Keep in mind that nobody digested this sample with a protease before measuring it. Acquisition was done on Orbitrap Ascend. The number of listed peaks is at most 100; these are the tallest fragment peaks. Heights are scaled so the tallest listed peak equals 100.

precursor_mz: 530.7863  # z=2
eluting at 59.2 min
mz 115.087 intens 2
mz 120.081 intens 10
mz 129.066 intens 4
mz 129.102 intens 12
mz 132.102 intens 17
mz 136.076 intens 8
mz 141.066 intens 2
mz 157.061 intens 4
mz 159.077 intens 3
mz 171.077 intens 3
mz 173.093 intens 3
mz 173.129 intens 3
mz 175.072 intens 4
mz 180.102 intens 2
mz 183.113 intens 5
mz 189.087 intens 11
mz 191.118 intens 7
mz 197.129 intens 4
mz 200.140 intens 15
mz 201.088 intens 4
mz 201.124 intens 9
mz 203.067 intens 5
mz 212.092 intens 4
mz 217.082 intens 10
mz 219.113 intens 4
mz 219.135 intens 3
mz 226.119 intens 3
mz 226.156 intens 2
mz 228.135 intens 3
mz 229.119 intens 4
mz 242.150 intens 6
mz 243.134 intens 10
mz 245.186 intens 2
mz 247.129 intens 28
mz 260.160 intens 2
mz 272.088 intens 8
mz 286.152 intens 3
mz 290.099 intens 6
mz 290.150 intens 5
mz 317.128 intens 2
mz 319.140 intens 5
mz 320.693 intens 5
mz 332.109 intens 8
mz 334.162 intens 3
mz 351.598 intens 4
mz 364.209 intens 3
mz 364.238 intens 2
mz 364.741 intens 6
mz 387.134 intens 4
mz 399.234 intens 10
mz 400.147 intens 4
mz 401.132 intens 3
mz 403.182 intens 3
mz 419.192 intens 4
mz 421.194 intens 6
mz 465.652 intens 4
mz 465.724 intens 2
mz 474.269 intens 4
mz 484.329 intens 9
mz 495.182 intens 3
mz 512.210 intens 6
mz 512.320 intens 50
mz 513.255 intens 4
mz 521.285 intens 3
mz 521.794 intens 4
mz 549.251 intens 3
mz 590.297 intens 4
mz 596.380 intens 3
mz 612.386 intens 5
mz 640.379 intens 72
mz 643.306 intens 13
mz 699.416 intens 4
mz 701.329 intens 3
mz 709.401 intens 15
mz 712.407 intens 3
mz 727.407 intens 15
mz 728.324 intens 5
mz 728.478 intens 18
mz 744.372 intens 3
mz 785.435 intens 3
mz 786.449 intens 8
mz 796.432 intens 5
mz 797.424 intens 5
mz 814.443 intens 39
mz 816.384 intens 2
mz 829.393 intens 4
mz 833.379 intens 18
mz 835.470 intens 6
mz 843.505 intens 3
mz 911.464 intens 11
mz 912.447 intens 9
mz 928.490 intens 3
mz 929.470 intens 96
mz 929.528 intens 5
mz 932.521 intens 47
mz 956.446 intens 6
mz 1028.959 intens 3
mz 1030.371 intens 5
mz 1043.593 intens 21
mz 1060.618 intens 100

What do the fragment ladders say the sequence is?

With a charge of 2+, the precursor at m/z 530.7863 amounts to 1059.558 Da as a neutral molecule.

For the y series, read from the C-terminus and start from water plus a proton (19.018):
y1 132.102: +113.084 = L/I
y2 247.129: +115.027 = D
y3 334.162: +87.033 = S
y4 421.194: +87.032 = S
y5 549.251: +128.057 = Q
Intact peptide (MH+) less the final y ion: 511.31 = residues not identified by this step

From a start of one proton (1.007), the b ions read from the N-terminal end:
b2 286.152: +285.145 = a gap consistent with E + R, or V + W
b3 399.234: +113.082 = L/I
b4 512.320: +113.086 = L/I
b5 640.379: +128.059 = Q
b6 727.407: +87.028 = S
b7 814.443: +87.036 = S
b8 929.470: +115.027 = D
The last b ion falls 113.08 short of MH+ minus water, which corresponds to L/I

These steps get as far as <285.145>LLQSSDL, leaving the gaps open. Mass does not tell L from I, so L stands for either.

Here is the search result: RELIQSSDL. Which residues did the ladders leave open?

RE accounts for the 285.145 gap (calc. 285.144).
Peptide mass: 1059.556 Da (calculated).

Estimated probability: 0.99
Fragment matches: {"132.102": "y1", "247.129": "y2", "334.162": "y3", "421.194": "y4", "549.251": "y5", "286.152": "b2", "399.234": "b3", "512.320": "b4", "640.379": "b5", "320.693": "b5^2", "727.407": "b6", "364.209": "b6^2", "814.443": "b7", "929.470": "b8", "229.119": "y2-18", "403.182": "y4-18", "709.401": "b6-18", "796.432": "b7-18", "797.424": "b7-17", "911.464": "b8-18", "912.447": "b8-17", "484.329": "a4", "612.386": "a5", "699.416": "a6", "786.449": "a7", "157.061": "internal SS-18", "175.072": "internal SS", "203.067": "internal SD", "242.150": "internal IQ", "243.134": "internal EL", "272.088": "internal SSD-18", "290.099": "internal SSD"}